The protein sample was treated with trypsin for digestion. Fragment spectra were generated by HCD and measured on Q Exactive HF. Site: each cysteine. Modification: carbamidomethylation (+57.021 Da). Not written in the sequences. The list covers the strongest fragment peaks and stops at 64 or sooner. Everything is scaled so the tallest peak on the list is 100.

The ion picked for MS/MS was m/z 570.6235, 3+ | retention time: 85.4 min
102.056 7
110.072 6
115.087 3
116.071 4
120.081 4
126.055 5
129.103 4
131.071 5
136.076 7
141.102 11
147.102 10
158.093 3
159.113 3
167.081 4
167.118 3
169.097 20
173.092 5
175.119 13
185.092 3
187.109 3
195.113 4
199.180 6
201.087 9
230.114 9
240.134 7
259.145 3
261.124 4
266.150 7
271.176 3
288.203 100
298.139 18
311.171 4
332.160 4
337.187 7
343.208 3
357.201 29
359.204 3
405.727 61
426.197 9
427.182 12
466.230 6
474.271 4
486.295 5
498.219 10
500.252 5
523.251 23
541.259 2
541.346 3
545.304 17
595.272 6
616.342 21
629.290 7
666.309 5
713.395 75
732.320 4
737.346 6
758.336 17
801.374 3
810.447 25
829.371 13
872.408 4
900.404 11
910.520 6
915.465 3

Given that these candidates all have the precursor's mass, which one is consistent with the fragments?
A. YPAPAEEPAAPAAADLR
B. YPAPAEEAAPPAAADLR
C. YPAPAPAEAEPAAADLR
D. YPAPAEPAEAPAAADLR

Answer: B
The matched b and y ions number 12 for A, 16 for B, 10 for C and 11 for D.

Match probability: 0.99
Matched peaks:
m/z 288.203: y2+
m/z 713.395: y7+
m/z 405.727: y8++
m/z 357.201: y7++
m/z 810.447: y8+
m/z 523.251: internal PPAAAD
m/z 616.342: y6+
m/z 169.097: internal PA
m/z 298.139: internal PAE
m/z 758.336: b7+
m/z 545.304: y5+
m/z 829.371: b8+
m/z 175.119: y1+
m/z 427.182: internal PAEE
m/z 141.102: internal PA-CO
m/z 900.404: b9+
m/z 498.219: internal PAEEA
m/z 426.197: internal PAAAD
m/z 201.087: internal AE
m/z 266.150: internal PAP
m/z 337.187: internal PAPA
m/z 136.076: imm(Y)
m/z 240.134: internal APA
m/z 629.290: b6+
m/z 102.056: imm(E)
m/z 466.230: internal PAPAE
m/z 595.272: internal PAPAEE
m/z 500.252: b5+
m/z 173.092: internal AE-CO
m/z 474.271: y4+
m/z 195.113: internal PP
m/z 261.124: b2+
m/z 332.160: b3+
m/z 311.171: internal PAAA
m/z 271.176: y2-NH3+
m/z 158.093: y1-NH3+
m/z 801.374: a8+
m/z 167.118: internal PP-CO